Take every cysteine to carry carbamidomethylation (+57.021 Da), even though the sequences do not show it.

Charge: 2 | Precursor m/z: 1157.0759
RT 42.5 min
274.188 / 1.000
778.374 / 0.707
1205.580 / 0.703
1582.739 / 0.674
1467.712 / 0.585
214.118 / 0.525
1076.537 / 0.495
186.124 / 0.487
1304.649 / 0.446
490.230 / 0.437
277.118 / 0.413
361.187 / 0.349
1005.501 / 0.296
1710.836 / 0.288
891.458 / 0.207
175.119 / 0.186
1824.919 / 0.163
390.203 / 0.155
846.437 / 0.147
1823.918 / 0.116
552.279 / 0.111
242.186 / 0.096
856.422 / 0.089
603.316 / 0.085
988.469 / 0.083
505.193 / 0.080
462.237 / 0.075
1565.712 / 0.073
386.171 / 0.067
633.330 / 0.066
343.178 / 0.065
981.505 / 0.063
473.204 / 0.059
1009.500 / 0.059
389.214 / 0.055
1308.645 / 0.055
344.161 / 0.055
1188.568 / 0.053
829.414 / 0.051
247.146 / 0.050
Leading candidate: NVFELKDYVEANLPEYDVR, probability 0.99
PTMs: none; Elemental formula: C105H157N25O34; Calculated mass: 2312.1325 Da; Explained intensity: 97%; Bonds covered: 16 of 18; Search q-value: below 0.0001; Observed mass: 2312.137 Da
Annotation: 175.119 (y1), 186.124 (a2), 214.118 (b2), 242.186 (int LK), 247.146 (int VF), 274.188 (y2), 277.118 (int FE), 343.178 (b3-18), 344.161 (b3-17), 361.187 (b3), 389.214 (y3), 390.203 (int FEL), 462.237 (a4), 473.204 (b4-17), 490.230 (b4), 505.193 (int PEYD), 552.279 (y4), 603.316 (b5), 778.374 (y6), 829.414 (b7-17), 846.437 (b7), 891.458 (y7), 981.505 (a8), 988.469 (y8-17), 1005.501 (y8), 1009.500 (b8), 1076.537 (y9), 1205.580 (y10), 1304.649 (y11), 1308.645 (b11), 1467.712 (y12), 1565.712 (y13-17), 1582.739 (y13), 1710.836 (y14), 1823.918 (y15), 1824.919 (y15 iso1)

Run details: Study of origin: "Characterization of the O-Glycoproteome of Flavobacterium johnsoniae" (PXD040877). Sample from Flavobacterium johnsoniae UW101. The study characterises the O-glycoproteome of the gliding Bacteroidota bacterium Flavobacterium johnsoniae, identifying glycosylation sites and the major glycan structure. Cells were fractionated into membrane (cell envelope), soluble and culture fluid fractions. Each fraction was separated by SDS-PAGE into 12 bands and analysed. Proteolytic enzyme: trypsin. Which instrument? Orbitrap Fusion Lumos.